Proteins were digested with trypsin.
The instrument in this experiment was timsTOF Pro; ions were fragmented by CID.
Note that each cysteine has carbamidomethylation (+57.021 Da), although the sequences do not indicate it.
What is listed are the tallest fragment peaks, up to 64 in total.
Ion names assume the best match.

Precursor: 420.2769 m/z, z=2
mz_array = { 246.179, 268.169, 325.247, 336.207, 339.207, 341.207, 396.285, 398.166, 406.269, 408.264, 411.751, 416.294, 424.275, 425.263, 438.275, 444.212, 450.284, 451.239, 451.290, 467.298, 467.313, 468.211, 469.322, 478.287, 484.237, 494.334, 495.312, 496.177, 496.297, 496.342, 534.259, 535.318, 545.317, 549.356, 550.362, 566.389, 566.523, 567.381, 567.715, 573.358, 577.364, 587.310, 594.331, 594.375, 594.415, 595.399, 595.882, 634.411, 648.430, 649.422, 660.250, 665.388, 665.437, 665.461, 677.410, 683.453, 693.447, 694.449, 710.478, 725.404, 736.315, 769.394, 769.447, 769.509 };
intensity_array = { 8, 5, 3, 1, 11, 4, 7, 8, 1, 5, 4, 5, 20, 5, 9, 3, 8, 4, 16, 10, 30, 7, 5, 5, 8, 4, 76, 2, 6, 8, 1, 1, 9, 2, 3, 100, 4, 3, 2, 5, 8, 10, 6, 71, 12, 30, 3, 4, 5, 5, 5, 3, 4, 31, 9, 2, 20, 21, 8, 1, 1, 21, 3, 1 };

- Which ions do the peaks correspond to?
  246.179 = y2 +VK; 416.294 = y4 +AV; 683.453 = y7 +PVA; 424.275 = b4; 495.312 = b5 +A; 594.375 = b6 +V; 693.447 = b7 +V; 336.207 = b3-17; 478.287 = b5-17; 467.313 = a5; 268.169 = internal PVA; 339.207 = internal PVAA; 438.275 = internal PVAAV

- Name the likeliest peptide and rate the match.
  RPVAAVVK (fairly high)

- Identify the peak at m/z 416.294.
  The peak at m/z 416.294 belongs to y4, i.e. the last 4 residues (AVVK), charge 1+.